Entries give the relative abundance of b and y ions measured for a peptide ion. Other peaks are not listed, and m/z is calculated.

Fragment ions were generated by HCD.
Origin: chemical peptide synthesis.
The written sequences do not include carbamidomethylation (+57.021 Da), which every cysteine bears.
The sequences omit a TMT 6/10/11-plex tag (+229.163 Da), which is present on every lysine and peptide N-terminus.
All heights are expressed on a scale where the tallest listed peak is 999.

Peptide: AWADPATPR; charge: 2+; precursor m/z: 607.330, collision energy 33
541.309/999 y_5
673.351/619 b_4
301.207/110 b_1
272.172/40 y_2
487.287/40 b_2
175.119/30 y_1
558.324/30 b_3
841.441/10 b_6
913.453/10 y_8
942.488/10 b_7

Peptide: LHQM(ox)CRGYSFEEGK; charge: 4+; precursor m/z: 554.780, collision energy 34
433.297/999 y_2
562.340/659 y_3
689.831/490 b_9^2+
763.366/310 b_10^2+
376.276/240 y_1
827.887/230 b_11^2+
460.223/200 b_9^3+
691.382/180 y_4
552.260/170 b_11^3+
731.353/160 y_10^2+
480.313/120 b_2
646.315/80 b_8^2+
217.152/70 y_2^2+
343.254/70 b_1
304.690/50 b_3^2+
431.213/50 b_8^3+
509.246/50 b_10^3+
595.275/40 b_12^3+
240.660/30 b_2^2+
536.273/30 b_6^2+
188.642/20 y_1^2+
564.784/20 b_7^2+
804.871/20 y_11^2+
892.408/20 b_12^2+

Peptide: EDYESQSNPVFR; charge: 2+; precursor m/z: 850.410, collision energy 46
474.240/999 b_2
766.346/569 b_4
175.119/559 y_1
637.303/400 b_3
359.213/290 b_1
518.309/260 y_4
853.378/210 b_5
322.187/140 y_2
981.436/120 b_6
934.474/90 y_8
1182.511/70 b_8
1226.580/70 y_10
1068.468/60 b_7
632.352/50 y_5
719.383/30 y_6
847.442/30 y_7
421.256/20 y_3
1063.517/20 y_9
1341.607/20 y_11